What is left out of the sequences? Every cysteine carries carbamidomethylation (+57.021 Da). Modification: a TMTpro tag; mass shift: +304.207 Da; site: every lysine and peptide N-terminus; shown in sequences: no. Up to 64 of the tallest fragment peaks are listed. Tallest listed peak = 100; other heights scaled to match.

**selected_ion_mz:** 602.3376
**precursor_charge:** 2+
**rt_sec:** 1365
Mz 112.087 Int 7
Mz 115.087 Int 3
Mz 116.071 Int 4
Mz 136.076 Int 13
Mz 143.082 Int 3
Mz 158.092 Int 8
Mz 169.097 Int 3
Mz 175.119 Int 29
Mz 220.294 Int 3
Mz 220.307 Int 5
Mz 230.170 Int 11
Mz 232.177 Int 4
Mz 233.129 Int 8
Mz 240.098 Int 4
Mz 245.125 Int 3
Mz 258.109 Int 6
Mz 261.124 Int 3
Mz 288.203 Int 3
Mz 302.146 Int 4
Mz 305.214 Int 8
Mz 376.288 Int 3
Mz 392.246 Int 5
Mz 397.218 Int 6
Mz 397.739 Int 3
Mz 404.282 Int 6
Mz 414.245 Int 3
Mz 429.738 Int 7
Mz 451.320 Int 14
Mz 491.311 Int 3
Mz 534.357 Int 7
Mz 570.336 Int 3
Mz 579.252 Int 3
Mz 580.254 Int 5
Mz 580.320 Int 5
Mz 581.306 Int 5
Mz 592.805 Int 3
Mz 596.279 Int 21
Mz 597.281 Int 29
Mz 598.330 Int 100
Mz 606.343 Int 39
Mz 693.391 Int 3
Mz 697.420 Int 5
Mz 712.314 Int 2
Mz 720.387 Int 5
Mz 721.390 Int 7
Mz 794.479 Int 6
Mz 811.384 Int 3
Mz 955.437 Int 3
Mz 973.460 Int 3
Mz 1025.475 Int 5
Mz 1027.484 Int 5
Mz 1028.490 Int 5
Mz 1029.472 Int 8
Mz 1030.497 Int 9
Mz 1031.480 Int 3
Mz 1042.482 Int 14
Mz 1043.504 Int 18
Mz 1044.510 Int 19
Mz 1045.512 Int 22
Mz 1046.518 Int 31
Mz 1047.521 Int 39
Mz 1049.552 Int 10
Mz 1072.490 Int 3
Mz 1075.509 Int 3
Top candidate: VSDPSPAAR, probability 98%
Precursor mass error: +2.2 ppm; Observed mass: 1202.661 Da; Residues whose order the peaks leave open: P4-S5, P6-A8
Marked peaks: {"112.09": "imm. R-NH3", "158.09": "y1-NH3", "175.12": "y1", "305.21": "intact tag", "376.29": "a1", "397.22": "y4-NH3", "404.28": "b1", "414.25": "y4", "491.31": "b2", "580.32": "y6-H2O", "581.31": "y6-NH3", "598.33": "y6", "606.34": "b3"}

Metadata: The sample comes from Arabidopsis thaliana. Sample conditions: material: seedlings; medium: MS solid medium. Proteolytic enzyme: trypsin. Tandem mass spectra were obtained on Q Exactive HF by means of HCD fragmentation.